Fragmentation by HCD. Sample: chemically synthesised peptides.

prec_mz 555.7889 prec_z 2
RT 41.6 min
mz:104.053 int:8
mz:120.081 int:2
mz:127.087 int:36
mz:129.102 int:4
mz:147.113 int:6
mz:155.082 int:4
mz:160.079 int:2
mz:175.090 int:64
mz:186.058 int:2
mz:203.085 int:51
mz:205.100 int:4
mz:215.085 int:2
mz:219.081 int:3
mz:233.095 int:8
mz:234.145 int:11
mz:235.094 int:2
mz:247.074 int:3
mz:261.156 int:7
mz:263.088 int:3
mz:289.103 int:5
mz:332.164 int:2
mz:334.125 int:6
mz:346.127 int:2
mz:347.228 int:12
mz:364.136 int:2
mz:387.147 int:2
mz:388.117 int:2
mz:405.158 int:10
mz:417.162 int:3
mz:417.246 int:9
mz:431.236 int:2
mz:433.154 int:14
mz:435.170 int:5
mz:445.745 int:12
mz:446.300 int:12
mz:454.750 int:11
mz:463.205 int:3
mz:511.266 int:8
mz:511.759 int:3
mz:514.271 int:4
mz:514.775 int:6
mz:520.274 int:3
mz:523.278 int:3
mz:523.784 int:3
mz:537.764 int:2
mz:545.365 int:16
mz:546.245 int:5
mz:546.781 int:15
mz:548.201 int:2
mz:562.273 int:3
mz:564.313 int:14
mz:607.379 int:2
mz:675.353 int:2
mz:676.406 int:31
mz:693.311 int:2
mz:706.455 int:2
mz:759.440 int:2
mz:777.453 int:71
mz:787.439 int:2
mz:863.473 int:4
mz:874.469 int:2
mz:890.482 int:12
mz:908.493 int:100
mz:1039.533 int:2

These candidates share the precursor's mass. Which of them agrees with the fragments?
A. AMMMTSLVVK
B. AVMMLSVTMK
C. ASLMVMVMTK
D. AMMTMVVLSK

D

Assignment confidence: 99%
Peaks accounted for: {"imm(M)": 104.053, "y1-H2O": 129.102, "y1": 147.113, "a2": 175.090, "b2": 203.085, "int. MT-CO": 205.100, "int. MT-H2O": 215.085, "int. MT": 233.095, "y2": 234.145, "int. MM-CO": 235.094, "int. MM": 263.088, "int. TMV": 332.164, "b3": 334.125, "int. MMT-H2O": 346.127, "y3": 347.228, "int. MMT": 364.136, "b4-H2O": 417.162, "b4": 435.170, "y8-H2O(2+)": 445.745, "y4": 446.300, "y8(2+)": 454.750, "int. MTMV": 463.205, "y9-H2O(2+)": 511.266, "y9-NH3(2+)": 511.759, "y9(2+)": 520.274, "y5": 545.365, "precursor-H2O(2+)": 546.781, "b5-H2O": 548.201, "y6": 676.406, "y7-H2O": 759.440, "y7": 777.453, "y8-H2O": 890.482, "y8": 908.493, "y9": 1039.533}